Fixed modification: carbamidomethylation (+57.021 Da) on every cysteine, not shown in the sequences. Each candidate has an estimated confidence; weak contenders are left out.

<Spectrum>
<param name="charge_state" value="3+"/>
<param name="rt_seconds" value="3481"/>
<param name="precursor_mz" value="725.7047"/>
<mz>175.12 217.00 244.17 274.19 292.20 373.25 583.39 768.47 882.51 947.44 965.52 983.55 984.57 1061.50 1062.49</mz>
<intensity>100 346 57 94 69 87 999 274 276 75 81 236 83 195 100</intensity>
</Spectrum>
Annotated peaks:
y1	175.12
y2	274.19
y3	373.25
y5	583.39
y5^2+	292.20
y7	768.47
y8	882.51
y9	983.55
b9	947.44
b11	1061.50
Interpretation: KSNNLGGFEGGMTNGQPIVVR
Conf.: probable, 90%
Not ruled out: none
Modified residues: none
Molecular formula: C92H151N29O30S
Theoretical neutral mass: 2174.0902 Da
Precursor mass error: +0.9 ppm
Matched intensity: 78%
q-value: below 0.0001
Organism: Streptococcus mutans
Precursor neutral mass: 2174.092 Da

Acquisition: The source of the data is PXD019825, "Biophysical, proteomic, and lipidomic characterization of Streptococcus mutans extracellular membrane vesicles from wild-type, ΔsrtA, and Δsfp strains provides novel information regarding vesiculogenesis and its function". The sample was sourced from Streptococcus mutans serotype C. Protease for the digest: trypsin. MS instrument: Q Exactive HF.